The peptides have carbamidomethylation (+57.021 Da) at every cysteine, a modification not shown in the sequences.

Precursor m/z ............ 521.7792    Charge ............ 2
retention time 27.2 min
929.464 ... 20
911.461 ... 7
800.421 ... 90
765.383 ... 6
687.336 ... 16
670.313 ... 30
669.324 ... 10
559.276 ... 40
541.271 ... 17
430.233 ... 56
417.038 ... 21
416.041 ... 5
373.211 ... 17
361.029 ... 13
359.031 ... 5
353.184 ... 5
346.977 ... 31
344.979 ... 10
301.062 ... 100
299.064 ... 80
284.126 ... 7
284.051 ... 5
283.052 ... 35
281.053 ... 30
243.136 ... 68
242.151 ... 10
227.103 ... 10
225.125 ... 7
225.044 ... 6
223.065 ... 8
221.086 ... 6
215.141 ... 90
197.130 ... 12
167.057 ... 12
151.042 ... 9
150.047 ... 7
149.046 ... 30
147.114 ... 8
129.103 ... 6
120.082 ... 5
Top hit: LELQEGPEK
How sure: secure, 99%
PTMs: none
Calculated monoisotopic mass: 1041.5342 Da
Precursor mass error: +9.2 ppm
Bonds covered: 7 of 8
Protein match: Docking protein 2 (DOK2, O60496)
Position in protein: 41-49
Neutral mass: 1041.544 Da
Labelled peaks: y1-H2O at 129.103 | y1 at 147.114 | a2 at 215.141 | b2-H2O at 225.125 | PE internal at 227.103 | LQ internal at 242.151 | b2 at 243.136 | EGP internal at 284.126 | y3 at 373.211 | y4 at 430.233 | y5-H2O at 541.271 | y5 at 559.276 | y6-H2O at 669.324 | y6-NH3 at 670.313 | y6 at 687.336 | y7 at 800.421 | y8-H2O at 911.461 | y8 at 929.464

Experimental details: Species sampled: Homo sapiens. Protein digestion was performed with trypsin. Peptide fragmentation: HCD.